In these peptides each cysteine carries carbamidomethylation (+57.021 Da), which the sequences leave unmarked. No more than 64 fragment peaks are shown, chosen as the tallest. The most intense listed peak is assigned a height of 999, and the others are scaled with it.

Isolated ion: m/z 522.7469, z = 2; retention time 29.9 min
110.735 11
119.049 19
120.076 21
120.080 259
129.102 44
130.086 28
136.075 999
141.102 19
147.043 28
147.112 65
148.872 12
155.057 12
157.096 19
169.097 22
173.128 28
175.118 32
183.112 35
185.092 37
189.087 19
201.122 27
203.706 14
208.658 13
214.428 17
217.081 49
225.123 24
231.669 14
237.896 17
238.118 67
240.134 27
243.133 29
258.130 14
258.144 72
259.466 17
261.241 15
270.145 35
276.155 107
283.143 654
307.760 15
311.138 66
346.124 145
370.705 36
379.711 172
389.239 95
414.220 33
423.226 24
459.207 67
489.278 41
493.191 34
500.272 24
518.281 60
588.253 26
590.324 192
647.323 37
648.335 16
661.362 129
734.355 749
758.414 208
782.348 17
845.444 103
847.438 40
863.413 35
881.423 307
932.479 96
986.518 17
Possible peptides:
1. YFSEELEK - almost certain
PTMs: none | Chemical formula: C48H69N9O17 | Monoisotopic mass: 1043.4811 Da | Mass error: -1.8 ppm | Explained intensity: 70% | Bond coverage: 7 of 7 | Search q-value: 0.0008 | Taxon: Flavobacterium johnsoniae
Labelled peaks:
mz,ion
120.08,immonium F
129.10,y1-18
130.09,y1-17
136.08,immonium Y
147.11,y1
189.09,internal SE-28
217.08,internal SE
225.12,internal EL-18
243.13,internal EL
258.14,y2-18
276.16,y2
283.14,a2
311.14,b2
346.12,internal SEE
389.24,y3
459.21,internal SEEL
493.19,internal FSEE
500.27,y4-18
518.28,y4
647.32,y5
734.36,y6
863.41,y7-18
881.42,y7
Probable second peptide in the scan: LSSPATLNSR, charge 2, m/z 523.28; its peaks: y1 175.12, b2 201.12, y4 489.28, y5 590.32, y6 661.36, y7 758.41, y8 845.44, y9 932.48

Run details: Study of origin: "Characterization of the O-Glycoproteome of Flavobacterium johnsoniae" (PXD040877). Sample origin: Flavobacterium johnsoniae UW101. The proteins were cleaved with trypsin. MS instrument: Orbitrap Fusion Lumos.